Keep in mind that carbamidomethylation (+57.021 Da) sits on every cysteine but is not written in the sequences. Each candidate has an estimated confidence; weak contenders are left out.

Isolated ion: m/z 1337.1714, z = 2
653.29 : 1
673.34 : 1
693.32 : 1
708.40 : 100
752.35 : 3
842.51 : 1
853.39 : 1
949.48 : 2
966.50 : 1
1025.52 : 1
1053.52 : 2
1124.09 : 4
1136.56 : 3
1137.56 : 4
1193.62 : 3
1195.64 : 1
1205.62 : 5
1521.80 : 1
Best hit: [Delta:H(2)C(2)]-DGASAPQVTLSTPSAAPAPSPAPAQETK
Chance of being right: 35%
Observed mass: 2672.328 Da
Explained peaks: b12-17 1137.56; b12-18 1136.56; y12 1193.62; b8 752.35; b11 1053.52; b10 966.50; y6 673.34; b7 653.29; b9 853.39; y10 1025.52

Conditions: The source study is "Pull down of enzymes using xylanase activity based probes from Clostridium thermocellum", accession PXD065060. The specimen is from Acetivibrio thermocellus DSM 2360. Experimental condition: strain: DSM 2360; material: secretome; medium: MTC medium with cellobiose. Digested with trypsin. The mass spectrometer was timsTOF HT.